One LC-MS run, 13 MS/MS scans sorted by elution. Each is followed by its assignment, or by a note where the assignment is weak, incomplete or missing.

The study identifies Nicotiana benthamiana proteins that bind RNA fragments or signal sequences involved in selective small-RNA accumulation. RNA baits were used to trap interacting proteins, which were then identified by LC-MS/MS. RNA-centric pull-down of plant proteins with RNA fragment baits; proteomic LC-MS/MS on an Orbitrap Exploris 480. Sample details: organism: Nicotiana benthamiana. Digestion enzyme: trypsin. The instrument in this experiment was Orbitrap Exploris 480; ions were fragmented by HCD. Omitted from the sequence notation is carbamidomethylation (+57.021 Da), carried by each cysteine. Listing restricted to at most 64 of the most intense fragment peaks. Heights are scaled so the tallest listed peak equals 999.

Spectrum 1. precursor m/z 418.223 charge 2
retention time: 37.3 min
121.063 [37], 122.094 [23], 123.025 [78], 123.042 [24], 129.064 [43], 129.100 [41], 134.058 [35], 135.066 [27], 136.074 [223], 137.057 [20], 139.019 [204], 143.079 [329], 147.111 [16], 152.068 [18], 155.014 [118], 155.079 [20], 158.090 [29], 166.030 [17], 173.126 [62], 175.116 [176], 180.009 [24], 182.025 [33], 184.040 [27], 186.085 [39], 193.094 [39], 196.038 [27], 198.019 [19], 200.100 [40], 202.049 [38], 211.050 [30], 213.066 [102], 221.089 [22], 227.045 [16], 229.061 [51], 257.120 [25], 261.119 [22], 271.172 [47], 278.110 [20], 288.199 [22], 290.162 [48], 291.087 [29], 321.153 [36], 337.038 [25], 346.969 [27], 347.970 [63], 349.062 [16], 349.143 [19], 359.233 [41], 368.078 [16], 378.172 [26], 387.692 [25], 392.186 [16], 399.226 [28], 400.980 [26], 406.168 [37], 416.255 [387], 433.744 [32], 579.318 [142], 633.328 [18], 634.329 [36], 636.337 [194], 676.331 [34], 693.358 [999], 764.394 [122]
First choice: AAGGYGAIR
Posterior probability: 99%
Formula: C36H58N12O11
Fragment assignments:
121.063 [37] = ?, 122.094 [23] = ?, 123.025 [78] = ?, 123.042 [24] = ?, 129.064 [43] = int AG, 129.100 [41] = ?, 134.058 [35] = ?, 135.066 [27] = ?, 136.074 [223] = imm. Y, 137.057 [20] = ?, 139.019 [204] = ?, 143.079 [329] = b2, 147.111 [16] = ?, 152.068 [18] = ?, 155.014 [118] = ?, 155.079 [20] = ?, 158.090 [29] = y1-NH3, 166.030 [17] = ?, 173.126 [62] = ?, 175.116 [176] = y1, 180.009 [24] = ?, 182.025 [33] = ?, 184.040 [27] = ?, 186.085 [39] = int AGG, 193.094 [39] = int GY-CO, 196.038 [27] = ?, 198.019 [19] = ?, 200.100 [40] = b3, 202.049 [38] = ?, 211.050 [30] = ?, 213.066 [102] = ?, 221.089 [22] = int GY, 227.045 [16] = ?, 229.061 [51] = ?, 257.120 [25] = b4, 261.119 [22] = ?, 271.172 [47] = y2-NH3, 278.110 [20] = int GGY, 288.199 [22] = y2, 290.162 [48] = y5++, 291.087 [29] = ?, 321.153 [36] = ?, 337.038 [25] = ?, 346.969 [27] = ?, 347.970 [63] = ?, 349.062 [16] = ?, 349.143 [19] = int AGGY, 359.233 [41] = y3, 368.078 [16] = ?, 378.172 [26] = ?, 387.692 [25] = ?, 392.186 [16] = ?, 399.226 [28] = y4-NH3, 400.980 [26] = ?, 406.168 [37] = ?, 416.255 [387] = y4, 433.744 [32] = ?, 579.318 [142] = y5, 633.328 [18] = ?, 634.329 [36] = ?, 636.337 [194] = y6, 676.331 [34] = y7-NH3, 693.358 [999] = y7, 764.394 [122] = y8

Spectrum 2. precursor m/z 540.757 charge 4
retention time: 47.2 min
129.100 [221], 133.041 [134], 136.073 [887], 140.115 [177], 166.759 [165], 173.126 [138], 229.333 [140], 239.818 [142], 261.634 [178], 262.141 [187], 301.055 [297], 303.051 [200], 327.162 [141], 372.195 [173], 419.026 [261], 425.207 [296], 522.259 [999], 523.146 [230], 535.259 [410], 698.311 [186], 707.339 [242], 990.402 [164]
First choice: RGASYYNCKPGAQANPYSR
Posterior probability: 90%
Formula: C92H138N30O29S
Fragment assignments:
129.100 [221] = ?, 133.041 [134] = imm. C(cam), 136.073 [887] = imm. Y, 140.115 [177] = ?, 166.759 [165] = ?, 173.126 [138] = ?, 229.333 [140] = ?, 239.818 [142] = ?, 261.634 [178] = y4++, 262.141 [187] = ?, 301.055 [297] = ?, 303.051 [200] = ?, 327.162 [141] = ?, 372.195 [173] = b4, 419.026 [261] = ?, 425.207 [296] = y3, 522.259 [999] = y4, 523.146 [230] = ?, 535.259 [410] = b5, 698.311 [186] = b6, 707.339 [242] = y6, 990.402 [164] = ?

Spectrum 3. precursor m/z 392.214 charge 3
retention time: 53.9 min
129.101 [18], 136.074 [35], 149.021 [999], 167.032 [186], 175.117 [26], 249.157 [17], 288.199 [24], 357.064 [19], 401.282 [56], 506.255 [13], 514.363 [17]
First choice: QKDCEILIR
Posterior probability: 90%
Formula: C49H87N15O16S
Fragment assignments:
129.101 [18] = ?, 136.074 [35] = ?, 149.021 [999] = ?, 167.032 [186] = ?, 175.117 [26] = y1, 249.157 [17] = ?, 288.199 [24] = y2, 357.064 [19] = ?, 401.282 [56] = y3, 506.255 [13] = ?, 514.363 [17] = y4

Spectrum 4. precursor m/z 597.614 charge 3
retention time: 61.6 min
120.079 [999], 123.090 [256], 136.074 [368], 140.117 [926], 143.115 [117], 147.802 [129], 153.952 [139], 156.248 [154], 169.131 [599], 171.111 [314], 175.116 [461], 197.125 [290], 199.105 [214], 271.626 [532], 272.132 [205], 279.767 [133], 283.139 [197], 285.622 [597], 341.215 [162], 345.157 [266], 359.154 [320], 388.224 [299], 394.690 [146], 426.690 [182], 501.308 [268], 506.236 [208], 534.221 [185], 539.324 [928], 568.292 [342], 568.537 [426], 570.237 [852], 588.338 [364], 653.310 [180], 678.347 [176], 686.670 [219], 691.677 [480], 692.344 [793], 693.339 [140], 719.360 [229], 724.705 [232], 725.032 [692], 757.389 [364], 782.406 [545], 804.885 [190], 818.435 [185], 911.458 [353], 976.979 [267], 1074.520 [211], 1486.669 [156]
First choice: RM[+15.9949]EHFYEGADGPPLR
Posterior probability: 90%
Formula: C78H115N23O24S
Fragment assignments:
120.079 [999] = imm. F, 123.090 [256] = ?, 136.074 [368] = imm. Y, 140.117 [926] = ?, 143.115 [117] = ?, 147.802 [129] = ?, 153.952 [139] = ?, 156.248 [154] = ?, 169.131 [599] = ?, 171.111 [314] = ?, 175.116 [461] = y1, 197.125 [290] = ?, 199.105 [214] = ?, 271.626 [532] = ?, 272.132 [205] = ?, 279.767 [133] = ?, 283.139 [197] = ?, 285.622 [597] = b4++, 341.215 [162] = ?, 345.157 [266] = ?, 359.154 [320] = b5++, 388.224 [299] = ?, 394.690 [146] = ?, 426.690 [182] = ?, 501.308 [268] = ?, 506.236 [208] = ?, 534.221 [185] = ?, 539.324 [928] = y5, 568.292 [342] = ?, 568.537 [426] = ?, 570.237 [852] = b4, 588.338 [364] = ?, 653.310 [180] = b5-CH4SO, 678.347 [176] = ?, 686.670 [219] = ?, 691.677 [480] = ?, 692.344 [793] = ?, 693.339 [140] = ?, 719.360 [229] = ?, 724.705 [232] = ?, 725.032 [692] = ?, 757.389 [364] = ?, 782.406 [545] = y8, 804.885 [190] = ?, 818.435 [185] = ?, 911.458 [353] = y9, 976.979 [267] = ?, 1074.520 [211] = y10, 1486.669 [156] = ?

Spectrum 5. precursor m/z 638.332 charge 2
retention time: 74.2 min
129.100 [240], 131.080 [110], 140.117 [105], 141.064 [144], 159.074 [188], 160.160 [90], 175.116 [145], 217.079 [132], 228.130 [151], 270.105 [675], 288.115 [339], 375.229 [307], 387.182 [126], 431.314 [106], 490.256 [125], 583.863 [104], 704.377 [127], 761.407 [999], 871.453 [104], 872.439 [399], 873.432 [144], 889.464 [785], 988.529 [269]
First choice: ASEVQGTLDSLR
Posterior probability: 99%
Formula: C52H90N16O21
Fragment assignments:
129.100 [240] = ?, 131.080 [110] = a2, 140.117 [105] = ?, 141.064 [144] = b2-H2O, 159.074 [188] = b2, 160.160 [90] = ?, 175.116 [145] = y1, 217.079 [132] = int SE, 228.130 [151] = int VQ, 270.105 [675] = b3-H2O, 288.115 [339] = b3, 375.229 [307] = y3, 387.182 [126] = b4, 431.314 [106] = ?, 490.256 [125] = y4, 583.863 [104] = ?, 704.377 [127] = ?, 761.407 [999] = y7, 871.453 [104] = y8-H2O, 872.439 [399] = y8-NH3, 873.432 [144] = ?, 889.464 [785] = y8, 988.529 [269] = y9

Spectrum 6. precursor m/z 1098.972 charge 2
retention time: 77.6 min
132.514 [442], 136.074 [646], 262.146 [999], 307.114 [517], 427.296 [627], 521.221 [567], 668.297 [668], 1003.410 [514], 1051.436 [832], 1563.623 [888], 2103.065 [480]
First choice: LDYELGSGSGSQYGDAYGDSR
Posterior probability: 90%
Formula: C92H133N25O38
Fragment assignments:
132.514 [442] = ?, 136.074 [646] = imm. Y, 262.146 [999] = ?, 307.114 [517] = ?, 427.296 [627] = ?, 521.221 [567] = b4, 668.297 [668] = y6, 1003.410 [514] = y9, 1051.436 [832] = ?, 1563.623 [888] = y16, 2103.065 [480] = ?

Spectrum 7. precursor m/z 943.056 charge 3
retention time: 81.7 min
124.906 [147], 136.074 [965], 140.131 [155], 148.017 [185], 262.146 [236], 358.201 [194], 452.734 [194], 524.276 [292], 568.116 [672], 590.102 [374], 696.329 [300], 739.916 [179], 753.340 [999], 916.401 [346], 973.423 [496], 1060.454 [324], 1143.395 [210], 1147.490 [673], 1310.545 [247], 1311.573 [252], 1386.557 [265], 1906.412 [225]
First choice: QGGYGGGSYGGSDVSGMYSSGYGGDYVSR
Posterior probability: 90%
Formula: C119H167N33O46S
Fragment assignments:
124.906 [147] = ?, 136.074 [965] = imm. Y, 140.131 [155] = ?, 148.017 [185] = ?, 262.146 [236] = y2, 358.201 [194] = ?, 452.734 [194] = ?, 524.276 [292] = y4, 568.116 [672] = ?, 590.102 [374] = ?, 696.329 [300] = y6, 739.916 [179] = ?, 753.340 [999] = y7, 916.401 [346] = y8, 973.423 [496] = y9, 1060.454 [324] = y10, 1143.395 [210] = ?, 1147.490 [673] = y11, 1310.545 [247] = y12, 1311.573 [252] = ?, 1386.557 [265] = b16, 1906.412 [225] = ?

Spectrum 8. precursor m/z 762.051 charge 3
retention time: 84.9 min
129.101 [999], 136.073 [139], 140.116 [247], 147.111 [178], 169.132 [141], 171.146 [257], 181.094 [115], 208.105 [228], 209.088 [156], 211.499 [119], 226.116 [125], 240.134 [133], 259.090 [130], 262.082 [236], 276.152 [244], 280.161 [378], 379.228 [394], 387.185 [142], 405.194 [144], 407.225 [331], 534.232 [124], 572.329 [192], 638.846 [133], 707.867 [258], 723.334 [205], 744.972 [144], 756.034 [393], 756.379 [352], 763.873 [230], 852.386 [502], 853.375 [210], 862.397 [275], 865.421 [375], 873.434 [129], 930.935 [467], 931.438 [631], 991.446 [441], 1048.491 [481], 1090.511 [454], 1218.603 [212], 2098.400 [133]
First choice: QPVVMADEPVKVEVSAAEEEK
Posterior probability: 99%
Formula: C98H162N24O36S
Fragment assignments:
129.101 [999] = y1-H2O, 136.073 [139] = ?, 140.116 [247] = ?, 147.111 [178] = y1, 169.132 [141] = ?, 171.146 [257] = ?, 181.094 [115] = ?, 208.105 [228] = b2-H2O, 209.088 [156] = b2-NH3, 211.499 [119] = ?, 226.116 [125] = b2, 240.134 [133] = ?, 259.090 [130] = int EE, 262.082 [236] = ?, 276.152 [244] = y2, 280.161 [378] = ?, 379.228 [394] = ?, 387.185 [142] = y3-H2O, 405.194 [144] = y3, 407.225 [331] = b4-NH3, 534.232 [124] = y4, 572.329 [192] = ?, 638.846 [133] = ?, 707.867 [258] = y13++, 723.334 [205] = b7-H2O, 744.972 [144] = ?, 756.034 [393] = precursor-H2O+++, 756.379 [352] = ?, 763.873 [230] = y14-NH3++, 852.386 [502] = b8-H2O, 853.375 [210] = b8-NH3, 862.397 [275] = y8, 865.421 [375] = y16++, 873.434 [129] = ?, 930.935 [467] = y17++, 931.438 [631] = y17++ 13C, 991.446 [441] = y9, 1048.491 [481] = b10-H2O, 1090.511 [454] = y10, 1218.603 [212] = y11, 2098.400 [133] = ?

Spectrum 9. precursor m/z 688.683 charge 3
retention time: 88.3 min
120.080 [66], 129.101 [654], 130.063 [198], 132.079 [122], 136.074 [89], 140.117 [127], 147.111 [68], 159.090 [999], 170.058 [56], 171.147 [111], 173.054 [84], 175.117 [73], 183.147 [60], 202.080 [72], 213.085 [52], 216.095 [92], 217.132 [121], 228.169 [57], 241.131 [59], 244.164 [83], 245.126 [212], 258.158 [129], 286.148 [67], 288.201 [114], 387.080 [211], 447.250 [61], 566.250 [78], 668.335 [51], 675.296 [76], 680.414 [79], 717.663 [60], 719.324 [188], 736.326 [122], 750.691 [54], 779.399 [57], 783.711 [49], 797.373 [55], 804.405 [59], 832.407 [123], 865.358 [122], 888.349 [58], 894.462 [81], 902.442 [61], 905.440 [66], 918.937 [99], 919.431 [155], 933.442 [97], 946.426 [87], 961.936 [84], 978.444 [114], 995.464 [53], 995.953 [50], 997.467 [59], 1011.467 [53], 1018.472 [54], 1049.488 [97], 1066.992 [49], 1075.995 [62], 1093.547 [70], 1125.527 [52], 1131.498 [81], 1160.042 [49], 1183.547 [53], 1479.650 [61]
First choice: KVPFISDDLALECEGKDK
Posterior probability: 90%
Formula: C90H146N22O31S
Fragment assignments:
120.080 [66] = imm. F, 129.101 [654] = y1-H2O, 130.063 [198] = ?, 132.079 [122] = ?, 136.074 [89] = ?, 140.117 [127] = ?, 147.111 [68] = y1, 159.090 [999] = ?, 170.058 [56] = ?, 171.147 [111] = ?, 173.054 [84] = ?, 175.117 [73] = ?, 183.147 [60] = ?, 202.080 [72] = ?, 213.085 [52] = ?, 216.095 [92] = ?, 217.132 [121] = ?, 228.169 [57] = b2, 241.131 [59] = ?, 244.164 [83] = ?, 245.126 [212] = ?, 258.158 [129] = ?, 286.148 [67] = ?, 288.201 [114] = ?, 387.080 [211] = ?, 447.250 [61] = y4, 566.250 [78] = ?, 668.335 [51] = ?, 675.296 [76] = ?, 680.414 [79] = ?, 717.663 [60] = ?, 719.324 [188] = ?, 736.326 [122] = y6, 750.691 [54] = ?, 779.399 [57] = ?, 783.711 [49] = ?, 797.373 [55] = ?, 804.405 [59] = ?, 832.407 [123] = ?, 865.358 [122] = y7, 888.349 [58] = ?, 894.462 [81] = ?, 902.442 [61] = b8, 905.440 [66] = ?, 918.937 [99] = y16++, 919.431 [155] = y16++ 13C, 933.442 [97] = ?, 946.426 [87] = ?, 961.936 [84] = ?, 978.444 [114] = y8, 995.464 [53] = ?, 995.953 [50] = ?, 997.467 [59] = ?, 1011.467 [53] = ?, 1018.472 [54] = ?, 1049.488 [97] = y9, 1066.992 [49] = ?, 1075.995 [62] = ?, 1093.547 [70] = ?, 1125.527 [52] = ?, 1131.498 [81] = ?, 1160.042 [49] = ?, 1183.547 [53] = ?, 1479.650 [61] = y13

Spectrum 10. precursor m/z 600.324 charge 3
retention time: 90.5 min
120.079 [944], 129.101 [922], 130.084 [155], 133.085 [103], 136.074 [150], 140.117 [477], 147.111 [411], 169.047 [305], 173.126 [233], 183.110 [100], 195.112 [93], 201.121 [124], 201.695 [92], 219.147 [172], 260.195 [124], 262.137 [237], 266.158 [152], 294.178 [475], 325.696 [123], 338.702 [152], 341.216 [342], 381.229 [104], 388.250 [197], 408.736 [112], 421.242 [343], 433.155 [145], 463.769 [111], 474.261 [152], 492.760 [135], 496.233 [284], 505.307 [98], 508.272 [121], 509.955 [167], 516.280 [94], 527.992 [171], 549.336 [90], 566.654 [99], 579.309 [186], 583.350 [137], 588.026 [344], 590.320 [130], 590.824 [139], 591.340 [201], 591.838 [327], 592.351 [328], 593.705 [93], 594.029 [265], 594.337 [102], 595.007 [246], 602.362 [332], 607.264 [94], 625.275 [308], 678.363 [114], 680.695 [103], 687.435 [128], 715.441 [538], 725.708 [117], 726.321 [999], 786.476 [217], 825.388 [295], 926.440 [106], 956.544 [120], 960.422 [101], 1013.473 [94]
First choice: KIFVGGLASTVTESDFK
Posterior probability: 70%
Other candidates: KLFVGGLASTVTESDFK [30%]
The sequence fits with Ile and with Leu.
Fragment assignments (first sequence):
120.079 [944] = imm. F, 129.101 [922] = y1-H2O, 130.084 [155] = y1-NH3, 133.085 [103] = ?, 136.074 [150] = ?, 140.117 [477] = ?, 147.111 [411] = y1, 169.047 [305] = ?, 173.126 [233] = ?, 183.110 [100] = ?, 195.112 [93] = ?, 201.121 [124] = ?, 201.695 [92] = ?, 219.147 [172] = ?, 260.195 [124] = ?, 262.137 [237] = ?, 266.158 [152] = ?, 294.178 [475] = y2, 325.696 [123] = ?, 338.702 [152] = ?, 341.216 [342] = ?, 381.229 [104] = ?, 388.250 [197] = ?, 408.736 [112] = ?, 421.242 [343] = ?, 433.155 [145] = int TESD, 463.769 [111] = ?, 474.261 [152] = ?, 492.760 [135] = ?, 496.233 [284] = y4, 505.307 [98] = ?, 508.272 [121] = ?, 509.955 [167] = ?, 516.280 [94] = ?, 527.992 [171] = ?, 549.336 [90] = ?, 566.654 [99] = ?, 579.309 [186] = ?, 583.350 [137] = ?, 588.026 [344] = ?, 590.320 [130] = ?, 590.824 [139] = ?, 591.340 [201] = ?, 591.838 [327] = ?, 592.351 [328] = ?, 593.705 [93] = ?, 594.029 [265] = ?, 594.337 [102] = ?, 595.007 [246] = ?, 602.362 [332] = b6, 607.264 [94] = y5-H2O, 625.275 [308] = y5, 678.363 [114] = ?, 680.695 [103] = ?, 687.435 [128] = ?, 715.441 [538] = b7, 725.708 [117] = ?, 726.321 [999] = y6, 786.476 [217] = b8, 825.388 [295] = y7, 926.440 [106] = y8, 956.544 [120] = b10-H2O, 960.422 [101] = ?, 1013.473 [94] = y9

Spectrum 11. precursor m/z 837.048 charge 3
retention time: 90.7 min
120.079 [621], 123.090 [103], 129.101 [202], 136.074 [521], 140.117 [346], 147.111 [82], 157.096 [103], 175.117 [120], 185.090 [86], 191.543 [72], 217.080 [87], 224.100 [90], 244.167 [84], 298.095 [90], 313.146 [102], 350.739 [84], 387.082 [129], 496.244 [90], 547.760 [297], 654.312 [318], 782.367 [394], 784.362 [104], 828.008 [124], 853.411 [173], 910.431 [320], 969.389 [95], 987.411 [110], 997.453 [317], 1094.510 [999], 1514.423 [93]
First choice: SEGDLM[+15.9949]LNGAYFTPSGAGASASYAR
Posterior probability: 90%
Formula: C107H161N29O39S
Fragment assignments:
120.079 [621] = imm. F, 123.090 [103] = ?, 129.101 [202] = ?, 136.074 [521] = imm. Y, 140.117 [346] = ?, 147.111 [82] = ?, 157.096 [103] = int PS-CO, 175.117 [120] = y1, 185.090 [86] = int PS, 191.543 [72] = ?, 217.080 [87] = b2, 224.100 [90] = ?, 244.167 [84] = ?, 298.095 [90] = ?, 313.146 [102] = int PSGA, 350.739 [84] = ?, 387.082 [129] = ?, 496.244 [90] = y4, 547.760 [297] = y12++, 654.312 [318] = y6, 782.367 [394] = y8, 784.362 [104] = ?, 828.008 [124] = ?, 853.411 [173] = y9, 910.431 [320] = y10, 969.389 [95] = ?, 987.411 [110] = b10-NH3, 997.453 [317] = y11, 1094.510 [999] = y12, 1514.423 [93] = ?

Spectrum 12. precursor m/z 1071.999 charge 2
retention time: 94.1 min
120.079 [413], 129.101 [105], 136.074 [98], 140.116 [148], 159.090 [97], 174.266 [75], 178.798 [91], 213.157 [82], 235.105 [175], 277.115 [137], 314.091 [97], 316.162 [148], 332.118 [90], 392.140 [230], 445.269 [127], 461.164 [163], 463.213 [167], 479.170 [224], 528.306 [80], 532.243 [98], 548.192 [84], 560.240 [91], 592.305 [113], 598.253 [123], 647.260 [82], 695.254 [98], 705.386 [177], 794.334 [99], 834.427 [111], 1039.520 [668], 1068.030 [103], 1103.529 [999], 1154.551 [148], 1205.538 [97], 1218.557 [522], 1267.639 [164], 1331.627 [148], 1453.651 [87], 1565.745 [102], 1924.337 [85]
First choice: VSFEDSFIDPGDEIM[+15.9949]AQVK
Posterior probability: 95%
Other candidates: VSFEDSFIDPGDEIMSQVK [5%]
Different peptides fit this precursor.
Formula: C94H143N21O34S
Fragment assignments (first sequence):
120.079 [413] = imm. F, 129.101 [105] = y1-H2O, 136.074 [98] = ?, 140.116 [148] = ?, 159.090 [97] = ?, 174.266 [75] = ?, 178.798 [91] = ?, 213.157 [82] = ?, 235.105 [175] = int SF, 277.115 [137] = int FE, 314.091 [97] = ?, 316.162 [148] = b3-H2O, 332.118 [90] = ?, 392.140 [230] = int FED, 445.269 [127] = y4, 461.164 [163] = ?, 463.213 [167] = b4, 479.170 [224] = int SFED, 528.306 [80] = y5-CH4SO, 532.243 [98] = ?, 548.192 [84] = ?, 560.240 [91] = ?, 592.305 [113] = y5, 598.253 [123] = ?, 647.260 [82] = b6-H2O, 695.254 [98] = ?, 705.386 [177] = y6, 794.334 [99] = b7-H2O, 834.427 [111] = y7, 1039.520 [668] = ?, 1068.030 [103] = ?, 1103.529 [999] = y10, 1154.551 [148] = y11-CH4SO, 1205.538 [97] = ?, 1218.557 [522] = y11, 1267.639 [164] = y12-CH4SO, 1331.627 [148] = y12, 1453.651 [87] = ?, 1565.745 [102] = y14, 1924.337 [85] = ?

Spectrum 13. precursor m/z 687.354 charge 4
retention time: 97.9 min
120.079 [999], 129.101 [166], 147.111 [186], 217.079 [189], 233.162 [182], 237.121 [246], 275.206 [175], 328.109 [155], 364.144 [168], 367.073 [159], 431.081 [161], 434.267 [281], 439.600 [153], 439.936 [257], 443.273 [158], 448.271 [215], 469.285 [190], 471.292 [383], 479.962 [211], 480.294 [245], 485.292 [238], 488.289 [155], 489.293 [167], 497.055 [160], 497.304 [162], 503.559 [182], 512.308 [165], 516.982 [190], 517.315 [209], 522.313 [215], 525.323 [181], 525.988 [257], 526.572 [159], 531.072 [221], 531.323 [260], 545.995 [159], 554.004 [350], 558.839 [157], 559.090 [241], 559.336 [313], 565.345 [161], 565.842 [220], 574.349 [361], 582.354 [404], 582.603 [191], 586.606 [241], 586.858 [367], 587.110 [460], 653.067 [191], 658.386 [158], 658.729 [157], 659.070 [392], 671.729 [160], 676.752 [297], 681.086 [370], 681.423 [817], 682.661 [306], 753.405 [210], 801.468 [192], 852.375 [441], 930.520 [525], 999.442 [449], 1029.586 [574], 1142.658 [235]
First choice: SNDVHLADFLESEFLVEQVDAIKK
Posterior probability: 90%
Formula: C123H192N30O41
Fragment assignments:
120.079 [999] = imm. F, 129.101 [166] = y1-H2O, 147.111 [186] = y1, 217.079 [189] = ?, 233.162 [182] = ?, 237.121 [246] = ?, 275.206 [175] = y2, 328.109 [155] = ?, 364.144 [168] = int SEF, 367.073 [159] = ?, 431.081 [161] = ?, 434.267 [281] = ?, 439.600 [153] = ?, 439.936 [257] = ?, 443.273 [158] = ?, 448.271 [215] = ?, 469.285 [190] = ?, 471.292 [383] = ?, 479.962 [211] = ?, 480.294 [245] = ?, 485.292 [238] = ?, 488.289 [155] = ?, 489.293 [167] = ?, 497.055 [160] = ?, 497.304 [162] = ?, 503.559 [182] = ?, 512.308 [165] = ?, 516.982 [190] = ?, 517.315 [209] = ?, 522.313 [215] = ?, 525.323 [181] = ?, 525.988 [257] = ?, 526.572 [159] = ?, 531.072 [221] = ?, 531.323 [260] = ?, 545.995 [159] = ?, 554.004 [350] = ?, 558.839 [157] = ?, 559.090 [241] = ?, 559.336 [313] = ?, 565.345 [161] = ?, 565.842 [220] = ?, 574.349 [361] = y5, 582.354 [404] = ?, 582.603 [191] = ?, 586.606 [241] = ?, 586.858 [367] = ?, 587.110 [460] = ?, 653.067 [191] = ?, 658.386 [158] = ?, 658.729 [157] = ?, 659.070 [392] = ?, 671.729 [160] = ?, 676.752 [297] = ?, 681.086 [370] = ?, 681.423 [817] = ?, 682.661 [306] = ?, 753.405 [210] = y13++, 801.468 [192] = y7, 852.375 [441] = b8, 930.520 [525] = y8, 999.442 [449] = b9, 1029.586 [574] = y9, 1142.658 [235] = y10